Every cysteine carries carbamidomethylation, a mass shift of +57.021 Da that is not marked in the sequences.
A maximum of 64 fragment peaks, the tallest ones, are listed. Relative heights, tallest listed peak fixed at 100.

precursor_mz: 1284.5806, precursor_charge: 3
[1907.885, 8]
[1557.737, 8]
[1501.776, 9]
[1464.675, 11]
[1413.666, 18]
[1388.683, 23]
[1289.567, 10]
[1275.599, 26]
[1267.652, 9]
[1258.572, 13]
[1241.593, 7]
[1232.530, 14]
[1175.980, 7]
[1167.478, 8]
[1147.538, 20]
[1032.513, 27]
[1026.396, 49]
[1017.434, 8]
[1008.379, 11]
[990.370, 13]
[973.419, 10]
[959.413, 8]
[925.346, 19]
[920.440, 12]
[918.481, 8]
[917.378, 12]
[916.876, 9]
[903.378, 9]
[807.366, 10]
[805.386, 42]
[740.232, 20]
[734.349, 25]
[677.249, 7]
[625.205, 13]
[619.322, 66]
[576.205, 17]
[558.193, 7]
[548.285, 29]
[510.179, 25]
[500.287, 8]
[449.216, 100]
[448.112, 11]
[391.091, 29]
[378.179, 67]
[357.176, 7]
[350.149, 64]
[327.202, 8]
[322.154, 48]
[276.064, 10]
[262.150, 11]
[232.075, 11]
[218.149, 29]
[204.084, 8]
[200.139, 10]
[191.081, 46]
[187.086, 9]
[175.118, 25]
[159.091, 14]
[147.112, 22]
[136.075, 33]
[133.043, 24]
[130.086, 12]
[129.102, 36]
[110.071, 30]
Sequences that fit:
1. YWCN[+0.9840]DGKTPGAVNACHLSCSALLQDNIADAVACAK (confidence 0.98)
Modifications: deamidation on N4
Elemental formula: C161H251N47O55S4
Calculated monoisotopic mass: 3850.7172 Da
Precursor error: +0.7 ppm
Explained intensity: 80%
Bond coverage: 21 of 34
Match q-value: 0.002
Species: Homo sapiens
Precursor neutral mass: 3850.720 Da
Residues the ladder does not order: Y1-W2, G6-K7, P9-H16, S18-A21, N26-I27
Matched peaks: imm H at 110.071 | y1-H2O at 129.102 | y1-NH3 at 130.086 | imm C(cam) at 133.043 | imm Y at 136.075 | y1 at 147.112 | imm W at 159.091 | y2-H2O at 200.139 | y2 at 218.149 | internal-AC at 232.075 | internal-CN[+0.9840] at 276.064 | a2 at 322.154 | internal-KTP at 327.202 | b2 at 350.149 | internal-LQD at 357.176 | y3 at 378.179 | internal-CN[+0.9840]D at 391.091 | internal-CN[+0.9840]DG at 448.112 | y4 at 449.216 | b3 at 510.179 | y5 at 548.285 | y6 at 619.322 | b4 at 625.205 | y7 at 734.349 | b5 at 740.232 | y8 at 805.386 | b16++ at 916.876 | b16++ M+1 at 917.378 | b7 at 925.346 | b17++ at 973.419 | b8-H2O at 1008.379 | b8 at 1026.396 | y10 at 1032.513 | y11 at 1147.538 | b21-NH3++ at 1167.478 | b21++ at 1175.980 | b22++ at 1232.530 | y12-NH3 at 1258.572 | y12 at 1275.599 | y13 at 1388.683 | y27++ at 1413.666 | y14 at 1501.776

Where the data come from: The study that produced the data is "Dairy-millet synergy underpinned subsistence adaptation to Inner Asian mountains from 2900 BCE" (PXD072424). The sample was prepared from Homo sapiens. Experimental condition: material: dental calculus; extract: EDTA demineralization, FASP tryptic digest. Digestion was done with trypsin. Mass spectrometer: Q Exactive HF.